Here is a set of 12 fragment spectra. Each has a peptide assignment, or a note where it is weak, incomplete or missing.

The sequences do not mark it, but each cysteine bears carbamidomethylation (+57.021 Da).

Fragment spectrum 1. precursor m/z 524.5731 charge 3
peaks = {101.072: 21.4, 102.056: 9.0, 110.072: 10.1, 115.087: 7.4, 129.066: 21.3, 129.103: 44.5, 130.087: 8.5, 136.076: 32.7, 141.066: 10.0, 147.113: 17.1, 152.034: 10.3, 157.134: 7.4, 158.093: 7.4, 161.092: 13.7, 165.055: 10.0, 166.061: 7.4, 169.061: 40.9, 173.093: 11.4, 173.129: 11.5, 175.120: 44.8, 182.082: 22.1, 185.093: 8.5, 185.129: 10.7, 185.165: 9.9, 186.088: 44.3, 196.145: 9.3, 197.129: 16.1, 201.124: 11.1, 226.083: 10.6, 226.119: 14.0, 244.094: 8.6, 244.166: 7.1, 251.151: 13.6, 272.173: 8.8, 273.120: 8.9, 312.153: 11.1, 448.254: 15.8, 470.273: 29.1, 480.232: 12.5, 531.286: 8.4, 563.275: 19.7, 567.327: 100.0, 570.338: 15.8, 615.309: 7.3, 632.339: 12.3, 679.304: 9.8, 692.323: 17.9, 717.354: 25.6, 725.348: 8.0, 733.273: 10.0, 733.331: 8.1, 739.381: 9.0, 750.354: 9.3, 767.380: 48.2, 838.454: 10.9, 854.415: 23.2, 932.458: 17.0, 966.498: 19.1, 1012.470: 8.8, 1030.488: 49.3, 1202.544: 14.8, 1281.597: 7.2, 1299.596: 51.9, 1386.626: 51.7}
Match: GQSPAGDGSPEPPTPR plus a sodium ion in place of a proton (+21.982 Da), site not determined, highly likely
Labelled peaks:
- 175.120: y1
- 272.173: y2
- 470.273: y4
- 567.327: y5
- 480.232: y9^2
- 1202.544: y12
- 1299.596: y13
- 1386.626: y14
- 186.088: b2
- 273.120: b3
- 1281.597: y13-18
- 169.061: b2-17
- 158.093: a2
- 226.119: int(PAG)
- 244.094: int(AGD)
- 101.072: immonium Q

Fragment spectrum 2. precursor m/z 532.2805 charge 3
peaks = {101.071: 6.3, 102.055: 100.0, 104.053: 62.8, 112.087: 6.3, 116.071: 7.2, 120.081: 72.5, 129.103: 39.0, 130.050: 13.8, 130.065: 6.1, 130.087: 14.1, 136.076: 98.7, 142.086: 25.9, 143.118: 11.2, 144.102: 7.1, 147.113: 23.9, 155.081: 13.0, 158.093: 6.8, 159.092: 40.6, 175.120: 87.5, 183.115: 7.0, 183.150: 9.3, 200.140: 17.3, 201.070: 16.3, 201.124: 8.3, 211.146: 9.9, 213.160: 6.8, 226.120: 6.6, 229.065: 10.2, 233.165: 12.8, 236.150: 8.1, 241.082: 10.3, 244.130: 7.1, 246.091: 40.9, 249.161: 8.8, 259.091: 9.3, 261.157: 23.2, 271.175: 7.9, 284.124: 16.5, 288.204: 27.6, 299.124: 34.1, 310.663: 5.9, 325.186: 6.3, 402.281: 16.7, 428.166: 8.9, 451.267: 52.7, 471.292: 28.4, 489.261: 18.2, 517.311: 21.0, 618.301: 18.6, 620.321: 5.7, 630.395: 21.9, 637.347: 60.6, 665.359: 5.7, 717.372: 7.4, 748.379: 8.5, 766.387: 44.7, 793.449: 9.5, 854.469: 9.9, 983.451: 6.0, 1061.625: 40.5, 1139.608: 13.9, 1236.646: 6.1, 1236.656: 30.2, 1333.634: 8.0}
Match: MNLPGEVTFLPLNK, carrying a sodium ion in place of a proton (+21.982 Da) at an undetermined site, about even
Labelled peaks:
- 147.113: y1
- 261.157: y2
- 471.292: y4
- 236.150: y4^2
- 1139.608: y10
- 1236.656: y11
- 246.091: b2
- 129.103: y1-18
- 130.087: y1-17
- 244.130: y2-17
- 229.065: b2-17
- 325.186: int(NLP)
- 104.053: immonium M
- 120.081: immonium F

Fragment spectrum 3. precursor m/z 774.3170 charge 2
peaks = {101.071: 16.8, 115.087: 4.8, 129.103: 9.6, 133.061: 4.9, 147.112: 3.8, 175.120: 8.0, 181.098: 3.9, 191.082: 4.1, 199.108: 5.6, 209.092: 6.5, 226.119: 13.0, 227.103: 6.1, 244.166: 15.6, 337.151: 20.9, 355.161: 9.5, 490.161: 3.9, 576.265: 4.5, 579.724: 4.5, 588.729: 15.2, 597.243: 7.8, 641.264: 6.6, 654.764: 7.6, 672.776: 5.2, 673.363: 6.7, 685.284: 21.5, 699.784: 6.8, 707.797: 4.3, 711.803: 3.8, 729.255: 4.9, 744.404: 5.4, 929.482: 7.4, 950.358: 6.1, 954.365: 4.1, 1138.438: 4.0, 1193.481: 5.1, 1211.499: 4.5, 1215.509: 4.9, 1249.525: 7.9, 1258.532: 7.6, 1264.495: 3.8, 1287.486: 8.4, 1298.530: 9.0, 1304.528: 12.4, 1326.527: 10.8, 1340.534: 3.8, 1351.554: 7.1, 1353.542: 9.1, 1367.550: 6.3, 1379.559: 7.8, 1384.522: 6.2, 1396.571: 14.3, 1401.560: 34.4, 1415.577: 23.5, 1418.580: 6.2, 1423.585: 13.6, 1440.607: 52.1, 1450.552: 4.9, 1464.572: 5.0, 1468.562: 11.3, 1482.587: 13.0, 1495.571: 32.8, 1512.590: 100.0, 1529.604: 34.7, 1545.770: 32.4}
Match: EPQPEQPQPSTSAN with a calcium ion in place of two protons (+37.947 Da); the site is not settled, about even
Labelled peaks:
- 133.061: y1
- 576.265: y6
- 1193.481: y11
- 1418.580: y13
- 227.103: b2
- 355.161: b3
- 1415.577: b13
- 1401.560: y13-17
- 209.092: b2-18
- 337.151: b3-18
- 729.255: b6-18
- 954.365: b8-18
- 1138.438: b10-18
- 1326.527: b12-18
- 199.108: a2
- 490.161: int(PQPE[Cation:Ca])
- 101.071: immonium Q

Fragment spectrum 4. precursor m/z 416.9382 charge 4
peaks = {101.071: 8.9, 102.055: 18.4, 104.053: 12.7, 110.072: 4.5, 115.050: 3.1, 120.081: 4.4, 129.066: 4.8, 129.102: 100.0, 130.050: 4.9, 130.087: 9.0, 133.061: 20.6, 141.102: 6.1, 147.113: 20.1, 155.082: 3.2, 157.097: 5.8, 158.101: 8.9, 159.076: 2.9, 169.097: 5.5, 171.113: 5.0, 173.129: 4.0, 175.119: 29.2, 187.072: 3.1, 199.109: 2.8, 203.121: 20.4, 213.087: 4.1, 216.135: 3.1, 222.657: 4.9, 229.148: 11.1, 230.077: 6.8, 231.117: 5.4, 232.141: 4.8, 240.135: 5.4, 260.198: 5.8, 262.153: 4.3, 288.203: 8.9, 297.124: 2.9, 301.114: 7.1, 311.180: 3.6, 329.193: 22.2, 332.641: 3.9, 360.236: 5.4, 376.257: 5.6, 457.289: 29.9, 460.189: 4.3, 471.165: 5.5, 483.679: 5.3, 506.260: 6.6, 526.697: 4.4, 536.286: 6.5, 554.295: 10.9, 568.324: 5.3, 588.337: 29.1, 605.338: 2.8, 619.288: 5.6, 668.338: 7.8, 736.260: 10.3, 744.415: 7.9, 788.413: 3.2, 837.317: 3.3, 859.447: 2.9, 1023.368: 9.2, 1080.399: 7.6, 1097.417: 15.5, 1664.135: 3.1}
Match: GVPAGNSDTEGGQPGRK with a calcium ion in place of two protons (+37.947 Da); the site is not settled, highly likely
Labelled peaks:
- 147.113: y1
- 360.236: y3
- 457.289: y4
- 229.148: y4^2
- 157.097: b2
- 736.260: b8
- 1023.368: b11
- 1080.399: b12
- 130.087: y1-17
- 568.324: y5-17
- 129.102: a2
- 101.071: immonium Q
- 102.055: immonium E

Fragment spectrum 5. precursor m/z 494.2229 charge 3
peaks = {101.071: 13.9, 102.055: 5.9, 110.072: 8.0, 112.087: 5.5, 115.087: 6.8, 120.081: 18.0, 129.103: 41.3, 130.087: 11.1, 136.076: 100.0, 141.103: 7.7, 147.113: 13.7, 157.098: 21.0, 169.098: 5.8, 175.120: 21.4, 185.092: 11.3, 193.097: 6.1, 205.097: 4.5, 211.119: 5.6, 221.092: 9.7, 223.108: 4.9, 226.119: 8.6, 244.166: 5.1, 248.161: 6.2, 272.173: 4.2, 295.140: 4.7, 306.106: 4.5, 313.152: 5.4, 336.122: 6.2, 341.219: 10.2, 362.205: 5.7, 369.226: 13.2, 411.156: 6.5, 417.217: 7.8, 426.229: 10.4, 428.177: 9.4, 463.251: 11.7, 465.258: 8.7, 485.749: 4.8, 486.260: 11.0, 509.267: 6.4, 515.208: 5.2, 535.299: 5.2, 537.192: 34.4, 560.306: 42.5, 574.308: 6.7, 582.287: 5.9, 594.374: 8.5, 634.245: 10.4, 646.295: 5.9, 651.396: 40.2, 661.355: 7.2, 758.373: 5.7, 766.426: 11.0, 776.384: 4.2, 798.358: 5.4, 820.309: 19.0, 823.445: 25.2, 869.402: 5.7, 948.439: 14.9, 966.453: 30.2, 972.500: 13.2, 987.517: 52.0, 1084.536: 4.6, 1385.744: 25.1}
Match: SPQSDPADTPTNTK + a sodium ion in place of a proton (+21.982 Da) (site open), highly likely
Labelled peaks:
- 147.113: y1
- 248.161: y2
- 362.205: y3
- 463.251: y4
- 560.306: y5
- 661.355: y6
- 776.384: y7
- 185.092: b2
- 313.152: b3
- 537.192: b5
- 634.245: b6
- 820.309: b8
- 129.103: y1-18
- 130.087: y1-17
- 758.373: y7-18
- 295.140: b3-18
- 157.098: a2
- 306.106: int(D[Cation:Na]PA)
- 101.071: immonium Q

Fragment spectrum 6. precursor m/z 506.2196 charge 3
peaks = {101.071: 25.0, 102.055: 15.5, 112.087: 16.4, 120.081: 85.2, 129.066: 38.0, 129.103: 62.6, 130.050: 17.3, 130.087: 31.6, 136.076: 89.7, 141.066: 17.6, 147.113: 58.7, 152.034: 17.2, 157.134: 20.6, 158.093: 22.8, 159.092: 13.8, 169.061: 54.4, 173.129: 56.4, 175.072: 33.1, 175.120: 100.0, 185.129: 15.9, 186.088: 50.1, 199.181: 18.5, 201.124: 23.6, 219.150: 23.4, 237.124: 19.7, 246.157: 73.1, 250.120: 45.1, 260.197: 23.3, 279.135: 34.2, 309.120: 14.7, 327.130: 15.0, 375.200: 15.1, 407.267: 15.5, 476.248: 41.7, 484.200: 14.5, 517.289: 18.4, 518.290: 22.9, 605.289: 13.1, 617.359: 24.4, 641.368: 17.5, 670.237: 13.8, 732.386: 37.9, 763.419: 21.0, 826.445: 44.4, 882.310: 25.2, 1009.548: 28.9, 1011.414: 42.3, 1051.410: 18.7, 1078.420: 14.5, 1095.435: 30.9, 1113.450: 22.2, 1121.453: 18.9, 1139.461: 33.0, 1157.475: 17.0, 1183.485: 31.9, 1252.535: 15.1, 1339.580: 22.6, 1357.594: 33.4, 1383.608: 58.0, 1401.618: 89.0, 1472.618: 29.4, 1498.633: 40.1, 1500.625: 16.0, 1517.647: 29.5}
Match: DSLENTLTETEAR and a calcium ion in place of two protons (+37.947 Da), position not fixed by the fragments, highly likely
Labelled peaks:
- 175.120: y1
- 246.157: y2
- 375.200: y3
- 476.248: y4
- 605.289: y5
- 1401.618: y12
- 158.093: y1-17
- 1183.485: y10-18
- 1383.608: y12-18
- 175.072: a2
- 102.055: immonium E
- 112.087: immonium R-17

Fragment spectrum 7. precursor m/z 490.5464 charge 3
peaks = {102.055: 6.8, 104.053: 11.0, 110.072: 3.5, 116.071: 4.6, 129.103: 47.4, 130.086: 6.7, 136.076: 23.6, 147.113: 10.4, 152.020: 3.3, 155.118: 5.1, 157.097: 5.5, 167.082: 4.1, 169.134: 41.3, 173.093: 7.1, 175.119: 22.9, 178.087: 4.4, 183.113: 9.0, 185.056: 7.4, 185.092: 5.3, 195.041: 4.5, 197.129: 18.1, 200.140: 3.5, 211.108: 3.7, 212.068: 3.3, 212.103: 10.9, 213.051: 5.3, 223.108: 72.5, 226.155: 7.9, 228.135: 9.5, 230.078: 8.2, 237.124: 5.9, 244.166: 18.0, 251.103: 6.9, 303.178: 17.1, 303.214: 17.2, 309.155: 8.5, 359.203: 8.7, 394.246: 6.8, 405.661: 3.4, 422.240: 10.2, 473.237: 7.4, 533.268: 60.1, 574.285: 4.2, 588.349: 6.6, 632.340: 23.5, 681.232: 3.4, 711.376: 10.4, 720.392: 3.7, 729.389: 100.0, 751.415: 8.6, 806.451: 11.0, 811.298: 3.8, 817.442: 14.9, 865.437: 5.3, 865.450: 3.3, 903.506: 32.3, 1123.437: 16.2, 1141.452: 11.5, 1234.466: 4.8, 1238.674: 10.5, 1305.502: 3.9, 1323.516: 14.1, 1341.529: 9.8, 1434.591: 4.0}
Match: KAEPSEVDMNSPK plus a calcium ion in place of two protons (+37.947 Da), site not determined, about even
Labelled peaks:
- 147.113: y1
- 244.166: y2
- 1141.452: y10
- 1341.529: y12
- 200.140: b2
- 1323.516: b12
- 129.103: y1-18
- 130.086: y1-17
- 226.155: y2-18
- 157.097: y3-18^2
- 811.298: y7-17
- 405.661: y7-18^2
- 1123.437: y10-18
- 183.113: b2-17
- 1305.502: b12-18
- 102.055: immonium E
- 104.053: immonium M

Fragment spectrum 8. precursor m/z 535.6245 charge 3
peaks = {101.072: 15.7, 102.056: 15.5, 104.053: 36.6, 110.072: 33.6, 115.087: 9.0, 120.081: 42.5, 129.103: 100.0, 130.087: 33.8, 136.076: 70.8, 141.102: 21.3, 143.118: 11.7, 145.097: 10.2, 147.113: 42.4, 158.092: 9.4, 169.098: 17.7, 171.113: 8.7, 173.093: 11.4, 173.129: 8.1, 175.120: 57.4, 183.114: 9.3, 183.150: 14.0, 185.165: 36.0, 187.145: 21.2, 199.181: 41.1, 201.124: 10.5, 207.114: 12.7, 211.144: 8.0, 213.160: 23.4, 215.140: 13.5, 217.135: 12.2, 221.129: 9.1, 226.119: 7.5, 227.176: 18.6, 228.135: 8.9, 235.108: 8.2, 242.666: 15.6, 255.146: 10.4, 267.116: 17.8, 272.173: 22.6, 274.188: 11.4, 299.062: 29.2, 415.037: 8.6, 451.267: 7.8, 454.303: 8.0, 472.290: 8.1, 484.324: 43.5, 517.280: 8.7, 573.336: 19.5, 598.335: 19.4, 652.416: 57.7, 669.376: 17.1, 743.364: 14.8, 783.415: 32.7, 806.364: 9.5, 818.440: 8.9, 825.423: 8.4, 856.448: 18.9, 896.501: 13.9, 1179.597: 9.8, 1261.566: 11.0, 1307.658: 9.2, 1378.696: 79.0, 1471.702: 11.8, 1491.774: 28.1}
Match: ILAQVVGDVDTSLPR plus a sodium ion in place of a proton (+21.982 Da), site not determined, highly likely
Labelled peaks:
- 175.120: y1
- 272.173: y2
- 472.290: y4
- 573.336: y5
- 1179.597: y11
- 1307.658: y12
- 1378.696: y13
- 1491.774: y14
- 227.176: b2
- 818.440: b8
- 158.092: y1-17
- 255.146: y2-17
- 228.135: y4-17^2
- 199.181: a2
- 101.072: immonium Q

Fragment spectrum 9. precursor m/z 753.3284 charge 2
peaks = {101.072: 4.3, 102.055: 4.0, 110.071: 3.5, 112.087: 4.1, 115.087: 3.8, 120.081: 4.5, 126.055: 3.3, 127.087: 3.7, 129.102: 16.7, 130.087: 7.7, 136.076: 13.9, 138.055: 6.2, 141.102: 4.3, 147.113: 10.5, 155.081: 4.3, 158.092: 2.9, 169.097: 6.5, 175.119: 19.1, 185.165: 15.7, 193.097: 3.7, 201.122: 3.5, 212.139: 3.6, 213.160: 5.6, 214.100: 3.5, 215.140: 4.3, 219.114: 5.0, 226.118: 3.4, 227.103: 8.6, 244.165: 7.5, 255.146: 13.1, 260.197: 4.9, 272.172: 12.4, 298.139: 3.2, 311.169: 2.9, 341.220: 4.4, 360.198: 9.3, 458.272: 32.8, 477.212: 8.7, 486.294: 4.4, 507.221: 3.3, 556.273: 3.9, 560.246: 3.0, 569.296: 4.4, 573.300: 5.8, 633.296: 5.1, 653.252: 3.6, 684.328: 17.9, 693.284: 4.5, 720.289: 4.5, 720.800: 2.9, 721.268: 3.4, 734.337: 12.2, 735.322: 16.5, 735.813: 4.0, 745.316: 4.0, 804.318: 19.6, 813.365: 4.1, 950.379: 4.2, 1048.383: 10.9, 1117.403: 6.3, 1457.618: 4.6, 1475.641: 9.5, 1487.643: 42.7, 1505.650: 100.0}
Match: SLGPPQGEEDSVPR plus a calcium ion in place of two protons (+37.947 Da), site not determined, about even
Labelled peaks:
- 175.119: y1
- 272.172: y2
- 458.272: y4
- 573.300: y5
- 201.122: b2
- 804.318: b8
- 1048.383: b10
- 158.092: y1-17
- 255.146: y2-17
- 556.273: y5-17
- 684.328: y6-18
- 1117.403: b11-18
- 1505.650: prec
- 101.072: immonium Q
- 102.055: immonium E
- 112.087: immonium R-17

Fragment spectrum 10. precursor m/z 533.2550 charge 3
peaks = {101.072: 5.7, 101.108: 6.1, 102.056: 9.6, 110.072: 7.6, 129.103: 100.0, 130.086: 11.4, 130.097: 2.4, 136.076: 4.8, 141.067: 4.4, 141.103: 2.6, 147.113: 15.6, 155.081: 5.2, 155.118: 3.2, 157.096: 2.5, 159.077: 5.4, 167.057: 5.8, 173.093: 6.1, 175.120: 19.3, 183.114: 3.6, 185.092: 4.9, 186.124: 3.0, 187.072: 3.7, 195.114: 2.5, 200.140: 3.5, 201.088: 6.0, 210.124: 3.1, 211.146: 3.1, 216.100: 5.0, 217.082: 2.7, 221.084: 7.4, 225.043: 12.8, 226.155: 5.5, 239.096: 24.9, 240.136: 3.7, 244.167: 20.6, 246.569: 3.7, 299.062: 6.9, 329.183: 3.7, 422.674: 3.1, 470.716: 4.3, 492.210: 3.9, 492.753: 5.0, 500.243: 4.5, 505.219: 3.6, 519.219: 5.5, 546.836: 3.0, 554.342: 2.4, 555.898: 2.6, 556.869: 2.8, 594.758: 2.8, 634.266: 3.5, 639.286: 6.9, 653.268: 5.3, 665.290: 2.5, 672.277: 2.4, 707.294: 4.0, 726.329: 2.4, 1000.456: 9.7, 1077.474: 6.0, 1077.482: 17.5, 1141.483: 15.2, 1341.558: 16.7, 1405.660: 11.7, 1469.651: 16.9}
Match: KKAEPSEVDM[Oxidation]NSPK, carrying a sodium ion in place of a proton (+21.982 Da) at an undetermined site, about even
Labelled peaks:
- 147.113: y1
- 244.167: y2
- 707.294: y6
- 1141.483: y10
- 1341.558: y12
- 1469.651: y13
- 129.103: b2^2
- 726.329: b13^2
- 130.086: y1-17
- 226.155: y2-18
- 157.096: y3-18^2
- 1077.482: y10-64
- 1405.660: y13-64
- 101.108: a1
- 173.093: int(AE-28)
- 185.092: int(PS)
- 200.140: int(KA)
- 201.088: int(AE)
- 329.183: int(KAE)
- 102.056: immonium E

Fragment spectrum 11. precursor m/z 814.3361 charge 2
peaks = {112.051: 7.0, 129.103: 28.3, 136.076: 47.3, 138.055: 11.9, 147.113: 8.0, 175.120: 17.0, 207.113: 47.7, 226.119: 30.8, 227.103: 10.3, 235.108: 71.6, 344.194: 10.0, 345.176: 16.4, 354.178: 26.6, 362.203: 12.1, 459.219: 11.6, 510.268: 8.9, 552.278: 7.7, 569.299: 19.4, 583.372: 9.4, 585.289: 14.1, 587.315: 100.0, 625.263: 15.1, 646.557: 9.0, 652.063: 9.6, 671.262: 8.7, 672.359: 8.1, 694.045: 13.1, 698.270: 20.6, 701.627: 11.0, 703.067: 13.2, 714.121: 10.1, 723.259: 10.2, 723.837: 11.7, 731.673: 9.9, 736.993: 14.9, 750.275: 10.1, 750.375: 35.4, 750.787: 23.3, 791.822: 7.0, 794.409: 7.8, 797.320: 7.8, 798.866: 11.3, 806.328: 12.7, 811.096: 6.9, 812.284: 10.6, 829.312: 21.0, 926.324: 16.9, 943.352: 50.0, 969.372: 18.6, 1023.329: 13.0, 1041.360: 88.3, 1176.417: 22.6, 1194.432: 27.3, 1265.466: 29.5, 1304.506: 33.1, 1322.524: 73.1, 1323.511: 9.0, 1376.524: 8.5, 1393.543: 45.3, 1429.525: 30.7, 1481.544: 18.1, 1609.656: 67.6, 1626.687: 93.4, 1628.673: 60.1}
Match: YAAPEQNNDPQQSK + a calcium ion in place of two protons (+37.947 Da) (site open), highly likely
Labelled peaks:
- 147.113: y1
- 362.203: y3
- 587.315: y5
- 1322.524: y11
- 1393.543: y12
- 235.108: b2
- 812.284: b7
- 926.324: b8
- 1041.360: b9
- 1481.544: b13
- 129.103: y1-18
- 344.194: y3-18
- 345.176: y3-17
- 569.299: y5-18
- 1304.506: y11-18
- 1023.329: b9-18
- 1376.524: b12-18
- 207.113: a2
- 226.119: int(PQ)
- 354.178: int(PQQ)
- 136.076: immonium Y

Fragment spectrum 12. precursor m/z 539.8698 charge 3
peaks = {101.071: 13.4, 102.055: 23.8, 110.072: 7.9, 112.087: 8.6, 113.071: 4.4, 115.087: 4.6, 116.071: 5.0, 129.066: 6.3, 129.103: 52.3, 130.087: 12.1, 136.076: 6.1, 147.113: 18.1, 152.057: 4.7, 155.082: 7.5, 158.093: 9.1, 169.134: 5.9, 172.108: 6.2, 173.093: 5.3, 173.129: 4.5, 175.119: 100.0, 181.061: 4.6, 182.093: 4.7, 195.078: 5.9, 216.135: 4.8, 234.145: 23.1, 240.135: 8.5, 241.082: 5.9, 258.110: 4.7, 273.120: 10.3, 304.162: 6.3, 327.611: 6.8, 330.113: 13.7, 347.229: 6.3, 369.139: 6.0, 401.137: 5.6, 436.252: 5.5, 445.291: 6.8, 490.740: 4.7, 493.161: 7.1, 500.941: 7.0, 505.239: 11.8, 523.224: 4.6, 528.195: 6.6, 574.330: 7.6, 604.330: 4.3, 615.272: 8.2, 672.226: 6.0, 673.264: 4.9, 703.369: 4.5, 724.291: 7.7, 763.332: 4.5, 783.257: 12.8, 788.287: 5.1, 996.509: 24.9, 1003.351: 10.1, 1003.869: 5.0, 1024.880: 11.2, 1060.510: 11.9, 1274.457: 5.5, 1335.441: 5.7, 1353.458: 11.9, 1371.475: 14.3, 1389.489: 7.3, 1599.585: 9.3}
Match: IDDRDSDEEGASDR, carrying a calcium ion in place of two protons (+37.947 Da) at an undetermined site, highly likely
Labelled peaks:
- 175.119: y1
- 505.239: y5
- 672.226: y6
- 401.137: y7^2
- 1274.457: y11
- 1389.489: y12
- 615.272: b5
- 158.093: y1-17
- 273.120: y2-17
- 327.611: y6-18^2
- 783.257: y7-18
- 493.161: y9-18^2
- 1371.475: y12-18
- 102.055: immonium E
- 112.087: immonium R-17

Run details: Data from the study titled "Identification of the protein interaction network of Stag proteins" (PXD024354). Species of origin: Homo sapiens. Peptides were produced with trypsin as the protease. Measurements were performed with Q Exactive as the instrument. The software merged each recognised isotope cluster into one peak at charge 1.